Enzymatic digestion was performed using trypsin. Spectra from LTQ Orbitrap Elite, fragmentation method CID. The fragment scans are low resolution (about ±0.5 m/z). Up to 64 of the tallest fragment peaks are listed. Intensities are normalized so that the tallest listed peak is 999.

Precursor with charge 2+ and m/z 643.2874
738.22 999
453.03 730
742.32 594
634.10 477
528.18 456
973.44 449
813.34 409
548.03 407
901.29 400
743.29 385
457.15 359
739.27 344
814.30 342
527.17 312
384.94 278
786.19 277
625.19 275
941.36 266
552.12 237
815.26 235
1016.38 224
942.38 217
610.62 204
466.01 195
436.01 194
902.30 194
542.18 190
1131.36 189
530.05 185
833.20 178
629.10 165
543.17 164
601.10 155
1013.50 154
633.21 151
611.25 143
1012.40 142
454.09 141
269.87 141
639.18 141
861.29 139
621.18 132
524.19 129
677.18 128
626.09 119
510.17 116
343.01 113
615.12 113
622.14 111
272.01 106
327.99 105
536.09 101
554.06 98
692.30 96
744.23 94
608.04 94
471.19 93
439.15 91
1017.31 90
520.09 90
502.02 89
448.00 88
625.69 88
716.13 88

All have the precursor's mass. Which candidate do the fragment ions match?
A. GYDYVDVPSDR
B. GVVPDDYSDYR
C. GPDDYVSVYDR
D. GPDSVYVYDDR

Selected: C, GPDDYVSVYDR. Matched ions (b and y): 1 for A, 3 for B, 12 for C and 4 for D.

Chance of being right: 99%
Labelled peaks:
269.87 → b3
272.01 → y2-18
384.94 → b4
436.01 → y3-17
453.03 → y3
454.09 → y3 isotope
520.09 → a5
530.05 → b5-18
548.03 → b5
552.12 → y4
621.18 → y5-18
629.10 → b6-18
634.10 → precursor-18^2+
639.18 → y5
716.13 → b7-18
738.22 → y6
739.27 → y6 isotope
833.20 → b8
901.29 → y7
902.30 → y7 isotope
1016.38 → y8
1017.31 → y8 isotope
1131.36 → y9